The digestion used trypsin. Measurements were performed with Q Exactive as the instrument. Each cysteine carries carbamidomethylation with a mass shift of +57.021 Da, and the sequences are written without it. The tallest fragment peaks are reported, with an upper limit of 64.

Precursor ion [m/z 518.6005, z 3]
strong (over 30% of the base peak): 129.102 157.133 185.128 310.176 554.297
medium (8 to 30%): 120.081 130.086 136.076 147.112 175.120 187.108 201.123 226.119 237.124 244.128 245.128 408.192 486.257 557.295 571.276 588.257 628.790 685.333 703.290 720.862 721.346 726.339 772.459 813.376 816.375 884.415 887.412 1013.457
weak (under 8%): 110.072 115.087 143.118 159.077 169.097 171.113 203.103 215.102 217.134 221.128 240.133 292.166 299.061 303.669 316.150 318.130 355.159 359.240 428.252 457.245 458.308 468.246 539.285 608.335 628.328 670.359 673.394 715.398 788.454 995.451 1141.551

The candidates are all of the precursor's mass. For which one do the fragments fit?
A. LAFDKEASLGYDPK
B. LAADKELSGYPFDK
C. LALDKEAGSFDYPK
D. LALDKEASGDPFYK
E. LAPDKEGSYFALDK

D (LALDKEASGDPFYK). Match counts for b and y ions: 5 for A, 7 for B, 10 for C, 13 for D and 4 for E.

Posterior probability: 0.99
Assigned peaks: 554.297 (y_4), 157.133 (a_2), 129.102 (y_1-H2O), 185.128 (b_2), 310.176 (y_2), 884.415 (y_8), 136.076 (Y immonium), 1013.457 (y_9), 147.112 (y_1), 244.128 (internal DK), 813.376 (y_7), 120.081 (F immonium), 245.128 (internal PF), 726.339 (y_6), 130.086 (y_1-NH3), 571.276 (y_10++), 628.790 (y_11++), 486.257 (internal LDKE), 408.192 (internal PFY), 685.333 (y_12++), 217.134 (internal PF-CO), 457.245 (y_3), 292.166 (y_2-H2O), 995.451 (y_9-H2O), 159.077 (internal AS), 355.159 (y_6-NH3++), 428.252 (internal ALDK), 1141.551 (y_10)